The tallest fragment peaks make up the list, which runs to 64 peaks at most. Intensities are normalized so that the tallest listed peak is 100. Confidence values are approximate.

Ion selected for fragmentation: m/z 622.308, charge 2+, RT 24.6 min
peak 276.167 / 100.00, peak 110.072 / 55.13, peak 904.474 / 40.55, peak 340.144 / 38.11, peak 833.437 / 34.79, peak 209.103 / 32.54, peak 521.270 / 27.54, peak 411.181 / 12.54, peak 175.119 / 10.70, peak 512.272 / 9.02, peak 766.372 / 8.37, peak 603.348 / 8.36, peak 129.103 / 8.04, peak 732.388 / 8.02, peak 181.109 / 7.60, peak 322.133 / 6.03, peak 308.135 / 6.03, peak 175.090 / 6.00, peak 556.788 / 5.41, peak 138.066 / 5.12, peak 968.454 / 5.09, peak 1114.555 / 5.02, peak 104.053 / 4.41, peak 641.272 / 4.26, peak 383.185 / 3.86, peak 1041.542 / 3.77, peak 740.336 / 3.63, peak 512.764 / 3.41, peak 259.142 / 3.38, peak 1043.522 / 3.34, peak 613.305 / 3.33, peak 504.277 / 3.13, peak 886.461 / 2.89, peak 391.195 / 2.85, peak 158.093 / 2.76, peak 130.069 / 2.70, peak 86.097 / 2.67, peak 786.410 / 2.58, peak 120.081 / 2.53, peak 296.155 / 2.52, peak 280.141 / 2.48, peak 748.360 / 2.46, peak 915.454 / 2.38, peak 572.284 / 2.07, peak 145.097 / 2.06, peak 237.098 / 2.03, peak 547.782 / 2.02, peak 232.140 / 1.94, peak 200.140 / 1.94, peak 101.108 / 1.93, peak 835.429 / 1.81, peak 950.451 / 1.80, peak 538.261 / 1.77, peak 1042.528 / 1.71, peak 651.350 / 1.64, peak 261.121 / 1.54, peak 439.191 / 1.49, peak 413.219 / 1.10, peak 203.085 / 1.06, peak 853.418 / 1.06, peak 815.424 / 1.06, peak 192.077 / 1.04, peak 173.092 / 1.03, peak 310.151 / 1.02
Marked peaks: 86.097: imm(L/I); 104.053: imm(M); 110.072: imm(H); 145.097: AT-CO internal; 158.093: y1-NH3; 173.092: AT internal; 175.090: a2; 175.119: y1; 181.109: AH-CO internal; 203.085: b2; 209.103: AH internal; 259.142: y2-NH3; 276.167: y2; 280.141: AHA internal; 310.151: HAT internal; 322.133: b3-H2O; 340.144: b3; 383.185: a4; 391.195: y3; 411.181: b4; 439.191: HATE internal; 504.277: y4; 521.270: y9^2+; 547.782: y10-H2O^2+; 556.788: y10^2+; 603.348: y5; 613.305: precursor-H2O^2+; 641.272: b6; 732.388: y6; 740.336: b7; 815.424: y7-H2O; 833.437: y7; 853.418: b8; 886.461: y8-H2O; 904.474: y8; 968.454: b9; 1041.542: y9
Best candidate: MAHATEVLDTR (near certain, 99%)
Share of listed intensity explained: 84% | Backbone bonds with an ion: 10 of 10 | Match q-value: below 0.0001 | Organism: Paracoccus denitrificans | Measured neutral mass: 1242.601 Da

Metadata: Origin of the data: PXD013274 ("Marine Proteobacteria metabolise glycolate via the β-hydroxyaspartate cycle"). The sample derives from Paracoccus denitrificans PD1222. The sample: strain: PD1222; material: cells; time: mid-exponential phase; extract: SDS lysate, tryptic peptides (SP3). Proteins were cut into peptides with trypsin. MS/MS acquired on Q Exactive.